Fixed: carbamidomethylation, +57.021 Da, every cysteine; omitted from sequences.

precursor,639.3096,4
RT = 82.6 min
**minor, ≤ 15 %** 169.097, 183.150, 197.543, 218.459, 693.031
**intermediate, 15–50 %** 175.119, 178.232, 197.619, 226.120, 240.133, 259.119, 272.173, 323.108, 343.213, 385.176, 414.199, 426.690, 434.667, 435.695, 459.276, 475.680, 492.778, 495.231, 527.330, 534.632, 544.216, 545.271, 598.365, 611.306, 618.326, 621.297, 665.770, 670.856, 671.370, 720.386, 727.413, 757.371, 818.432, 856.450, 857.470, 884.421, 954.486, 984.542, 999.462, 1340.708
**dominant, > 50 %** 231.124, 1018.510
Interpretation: RQHS(ph)YDTFVDLQKEEAALAPR (favoured) or RQHSYDT(ph)FVDLQKEEAALAPR (outside chance)
Protein match: Glutamate receptor ionotropic, NMDA 2B (Grin2b, Q01097); Residues: 1300-1320; Taxon: Mus musculus; Observed mass: 2553.209 Da
Identified fragments (top candidate):
y1	175.119
y2	272.173
y3	343.213
b6-98^2	385.176
b7-98^2	435.695
b7-18^2	475.680
y9^2	492.778
y5	527.330
y6	598.365
y12^2	670.856
y13^2	720.386
y7	727.413
y8	856.450
y9	984.542
y12	1340.708

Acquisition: The sample under study is from Mus musculus. Conditions of this sample: strain: C57; material: sensorimotor cortex homogenate; treatment: monomeric alpha-synuclein (control); time: 3 months post-injection; extract: phosphopeptide enrichment (PolyMAC). The peptides result from digestion with trypsin. Mass spectrometer: Orbitrap Fusion Lumos. Fragmentation method: HCD.